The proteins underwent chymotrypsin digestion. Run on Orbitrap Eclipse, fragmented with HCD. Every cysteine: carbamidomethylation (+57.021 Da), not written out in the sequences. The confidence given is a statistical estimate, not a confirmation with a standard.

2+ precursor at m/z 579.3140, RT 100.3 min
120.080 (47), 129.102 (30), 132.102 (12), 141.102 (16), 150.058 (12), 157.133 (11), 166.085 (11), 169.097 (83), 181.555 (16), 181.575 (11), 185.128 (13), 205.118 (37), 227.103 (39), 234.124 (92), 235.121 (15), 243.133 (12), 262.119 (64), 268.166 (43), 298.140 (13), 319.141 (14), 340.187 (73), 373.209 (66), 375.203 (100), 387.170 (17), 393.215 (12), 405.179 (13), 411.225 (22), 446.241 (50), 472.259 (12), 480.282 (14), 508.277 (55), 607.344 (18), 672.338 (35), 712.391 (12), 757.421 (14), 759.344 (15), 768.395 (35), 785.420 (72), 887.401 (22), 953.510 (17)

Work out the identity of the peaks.
205.118  y2
373.209  y4
712.391  y7
262.119  b2
375.203  b3
446.241  b4
672.338  b6
785.420  b7
953.510  b9
768.395  b7-NH3
234.124  a2
757.421  a7
141.102  int. AP-CO
157.133  int. LA-CO
169.097  int. AP
185.128  int. LA
227.103  int. PE
243.133  int. EL
268.166  int. PAV
298.140  int. APE
340.187  int. PEL
411.225  int. LAPE
508.277  int. PELPA
607.344  int. PELPAV
120.080  immonium F

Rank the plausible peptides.
NFLAPELPAVS - 0.99

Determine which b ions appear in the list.
b2, b3, b4, b6, b7 and b9.

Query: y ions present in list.
y2, y4 and y7.